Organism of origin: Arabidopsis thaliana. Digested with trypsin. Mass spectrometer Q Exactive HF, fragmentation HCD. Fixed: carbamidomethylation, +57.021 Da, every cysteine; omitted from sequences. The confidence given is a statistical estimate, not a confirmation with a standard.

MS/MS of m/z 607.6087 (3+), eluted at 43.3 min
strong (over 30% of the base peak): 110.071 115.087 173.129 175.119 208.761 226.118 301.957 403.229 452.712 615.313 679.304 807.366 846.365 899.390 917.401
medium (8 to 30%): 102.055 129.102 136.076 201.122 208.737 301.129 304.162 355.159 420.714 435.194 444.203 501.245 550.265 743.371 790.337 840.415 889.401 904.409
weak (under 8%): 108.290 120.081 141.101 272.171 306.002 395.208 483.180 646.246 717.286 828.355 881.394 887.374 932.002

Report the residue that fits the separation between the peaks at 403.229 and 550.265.
Taking the difference yields 147.036, in agreement with methionine (M) with oxidation, residue mass 147.035.

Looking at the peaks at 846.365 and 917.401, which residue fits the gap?
Subtraction gives 71.036, which matches the residue mass of alanine (A) (71.037).

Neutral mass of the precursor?
From (m/z − 1.00728) × 3 we get 1819.804 Da.

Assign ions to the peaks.
y1 +R = 175.119; y2 +E = 304.162; y3 +V = 403.229; y4 +M[Oxidation] = 550.265; y5 +E = 679.304; y6 +Q = 807.366; y7 +P = 904.409; y7(2+) = 452.712; b2 +SL = 201.122; b4 +YH = 501.245; b7 +TED = 846.365; b8 +A = 917.401; y5-CH4SO = 615.313; y6-CH4SO = 743.371; y6-NH3 = 790.337; y7-CH4SO = 840.415; y7-CH4SO(2+) = 420.714; y7-NH3(2+) = 444.203; b7-H2O = 828.355; b8-H2O = 899.390; a2 = 173.129; a8 = 889.401; int. PQ = 226.118; int. YH = 301.129; int. PQE = 355.159; int. HTED = 483.180; immonium E = 102.055; immonium H = 110.071; immonium Y = 136.076

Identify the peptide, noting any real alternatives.
SLYHTEDAPQEM[Oxidation]VER
Chance of being right: 99%

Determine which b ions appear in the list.
b2, b4, b7 and b8.